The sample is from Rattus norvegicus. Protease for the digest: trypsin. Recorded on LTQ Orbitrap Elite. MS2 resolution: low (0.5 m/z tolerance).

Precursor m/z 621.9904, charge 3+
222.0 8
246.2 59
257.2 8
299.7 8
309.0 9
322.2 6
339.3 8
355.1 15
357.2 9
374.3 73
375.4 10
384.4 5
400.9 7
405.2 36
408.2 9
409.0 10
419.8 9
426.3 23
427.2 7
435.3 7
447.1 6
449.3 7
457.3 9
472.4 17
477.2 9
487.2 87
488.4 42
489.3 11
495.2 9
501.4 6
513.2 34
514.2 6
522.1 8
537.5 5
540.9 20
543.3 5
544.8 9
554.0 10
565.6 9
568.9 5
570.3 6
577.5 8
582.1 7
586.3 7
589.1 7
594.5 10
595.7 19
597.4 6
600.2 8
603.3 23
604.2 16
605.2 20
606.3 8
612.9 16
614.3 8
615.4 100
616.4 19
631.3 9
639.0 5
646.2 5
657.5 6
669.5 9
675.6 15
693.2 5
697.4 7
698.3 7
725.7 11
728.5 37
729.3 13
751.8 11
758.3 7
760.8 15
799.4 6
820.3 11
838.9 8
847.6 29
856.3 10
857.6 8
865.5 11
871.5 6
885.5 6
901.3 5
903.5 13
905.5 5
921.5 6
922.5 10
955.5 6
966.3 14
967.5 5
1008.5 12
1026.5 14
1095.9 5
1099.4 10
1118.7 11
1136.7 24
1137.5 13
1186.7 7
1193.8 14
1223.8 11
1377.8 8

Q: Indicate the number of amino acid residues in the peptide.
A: Its length is 18 residues.

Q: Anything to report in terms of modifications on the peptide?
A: No reportable modification.

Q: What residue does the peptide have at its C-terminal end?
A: Arginine, symbol R.

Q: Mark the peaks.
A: 246.2 [y2], 355.1 [b4], 357.2 [y3-NH3], 374.3 [y3], 375.4 [y3 13C], 408.2 [b5-H2O], 426.3 [b5], 427.2 [b5 13C], 472.4 [y8^2], 487.2 [y4], 513.2 [b6], 514.2 [b6 13C], 544.8 [y9-H2O^2], 554.0 [y9^2], 568.9 [b12^2], 597.4 [y5-H2O], 600.2 [b7], 615.4 [y5], 616.4 [y5 13C], 728.5 [y6], 758.3 [b9], 847.6 [y16^2], 903.5 [b10-H2O], 921.5 [b10], 1008.5 [b11], 1136.7 [b12], 1137.5 [b12 13C], 1377.8 [b14]

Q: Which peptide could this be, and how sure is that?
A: GLPSASSGTYSQLQLQAR (near certain, 99%)

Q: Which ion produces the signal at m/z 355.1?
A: The ion observed at m/z 355.1 is b4. It represents the first 4 residues (GLPS), charge 1+.

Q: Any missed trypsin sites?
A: Missed cleavages: none.

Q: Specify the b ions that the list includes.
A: b4, b5, b6, b7, b9, b10, b11, b12 and b14.